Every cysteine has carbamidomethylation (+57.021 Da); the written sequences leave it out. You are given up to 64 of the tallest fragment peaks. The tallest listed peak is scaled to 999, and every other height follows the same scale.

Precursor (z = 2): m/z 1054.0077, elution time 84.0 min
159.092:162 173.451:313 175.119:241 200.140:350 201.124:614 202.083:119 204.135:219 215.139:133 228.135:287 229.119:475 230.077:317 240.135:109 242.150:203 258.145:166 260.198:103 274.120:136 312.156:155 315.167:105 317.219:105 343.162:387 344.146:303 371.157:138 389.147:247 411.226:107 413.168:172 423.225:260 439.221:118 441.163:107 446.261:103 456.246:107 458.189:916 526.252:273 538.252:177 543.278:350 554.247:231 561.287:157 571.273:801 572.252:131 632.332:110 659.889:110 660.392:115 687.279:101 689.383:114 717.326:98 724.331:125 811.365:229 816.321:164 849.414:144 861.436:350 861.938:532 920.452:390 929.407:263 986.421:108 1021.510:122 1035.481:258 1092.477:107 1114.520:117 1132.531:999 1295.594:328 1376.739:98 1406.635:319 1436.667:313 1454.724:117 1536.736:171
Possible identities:
1. DIDNIIQYPN[+0.9840]ACKDELGK | 99%
Modified residues: deamidation on N10; Monoisotopic mass: 2105.9939 Da; Mass error: +3.3 ppm; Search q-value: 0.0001; Source protein: Inosine-5'-monophosphate dehydrogenase (guaB, D5RBF8); Position in protein: 200-217; Species: Fusobacterium nucleatum
Labelled peaks:
159.092 162 ?
173.451 313 ?
175.119 241 ?
200.140 350 int NI-CO
201.124 614 a2
202.083 119 int DN-CO
204.135 219 y2
215.139 133 ?
228.135 287 int NI
229.119 475 b2
230.077 317 int DN
240.135 109 ?
242.150 203 int IQ
258.145 166 ?
260.198 103 ?
274.120 136 ?
312.156 155 ?
315.167 105 ?
317.219 105 y3
343.162 387 int IDN
344.146 303 b3
371.157 138 ?
389.147 247 ?
411.226 107 ?
413.168 172 ?
423.225 260 ?
439.221 118 ?
441.163 107 b4-NH3
446.261 103 y4
456.246 107 int IDNI
458.189 916 b4
526.252 273 ?
538.252 177 ?
543.278 350 y5-H2O
554.247 231 b5-NH3
561.287 157 y5
571.273 801 b5
572.252 131 int PN[+0.9840]ACK
632.332 110 ?
659.889 110 ?
660.392 115 ?
687.279 101 int PN[+0.9840]ACKD
689.383 114 y6
717.326 98 ?
724.331 125 ?
811.365 229 ?
816.321 164 ?
849.414 144 y7
861.436 350 ?
861.938 532 ?
920.452 390 y8
929.407 263 ?
986.421 108 ?
1021.510 122 ?
1035.481 258 y9
1092.477 107 ?
1114.520 117 y10-H2O
1132.531 999 y10
1295.594 328 y11
1376.739 98 ?
1406.635 319 y12-NH3
1436.667 313 ?
1454.724 117 ?
1536.736 171 y13

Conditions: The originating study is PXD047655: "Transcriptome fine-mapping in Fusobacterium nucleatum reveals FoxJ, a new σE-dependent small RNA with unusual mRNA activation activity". Sample: Fusobacterium nucleatum subsp. nucleatum ATCC 23726. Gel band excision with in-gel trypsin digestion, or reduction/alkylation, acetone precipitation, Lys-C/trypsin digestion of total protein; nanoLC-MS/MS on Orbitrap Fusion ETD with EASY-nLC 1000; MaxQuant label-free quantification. Sample conditions: strain: ATCC 23726; material: cells; genome: NZ_CP028109.1. Digested with trypsin. The spectra come from Orbitrap Fusion, and fragmentation was by HCD.